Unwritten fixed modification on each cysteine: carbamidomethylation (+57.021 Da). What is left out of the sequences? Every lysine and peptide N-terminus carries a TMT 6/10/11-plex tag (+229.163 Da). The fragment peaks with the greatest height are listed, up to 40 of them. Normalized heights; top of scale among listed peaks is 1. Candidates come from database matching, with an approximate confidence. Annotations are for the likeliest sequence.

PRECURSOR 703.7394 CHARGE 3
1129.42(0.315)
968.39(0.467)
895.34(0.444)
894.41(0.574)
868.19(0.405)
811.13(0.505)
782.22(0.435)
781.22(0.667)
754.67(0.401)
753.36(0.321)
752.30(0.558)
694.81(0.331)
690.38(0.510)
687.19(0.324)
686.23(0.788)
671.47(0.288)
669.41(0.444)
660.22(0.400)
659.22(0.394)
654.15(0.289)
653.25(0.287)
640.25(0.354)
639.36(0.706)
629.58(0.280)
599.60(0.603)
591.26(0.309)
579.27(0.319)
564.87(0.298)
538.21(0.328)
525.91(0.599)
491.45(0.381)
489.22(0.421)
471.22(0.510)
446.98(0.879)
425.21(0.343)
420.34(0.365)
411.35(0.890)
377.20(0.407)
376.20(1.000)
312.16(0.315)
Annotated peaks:
b5 639.36
y6 781.22
b10-H2O^2 525.91
y7 894.41
b6 752.30
b3 471.22
b17^2 968.39
y6 13C 782.22
b9^2 491.45
b5 13C 640.25
y3 425.21
y4 538.21
b6 13C 753.36
y2 312.16
y9^2 564.87
y5 653.25
Call: LGAPAISAASFLQDLIHR (confident)
Modified residues: only the fixed ones | Chemical formula: C93[13C]4H158N25[15N]O26 | Calculated mass: 2108.1945 Da | Backbone bonds with an ion: 11 of 17 | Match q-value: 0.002 | Taxon: Homo sapiens | Specificity: one end was not made by the enzyme | Stretches of unproven order: L1-A3, P4-A5, S7-A9, S10-F11

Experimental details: Taxon: Homo sapiens. Sample conditions: material: cells (streptavidin-enriched proximity-labeled proteins); genotype: doxycycline-inducible AT1R-APEX overexpression; extract: biotin-streptavidin enrichment; method: TMT multiplexed labeling, Orbitrap. Proteins were proteolysed with trypsin. MS2 fragmentation method: CID. Fragment m/z values are accurate only to about 0.5.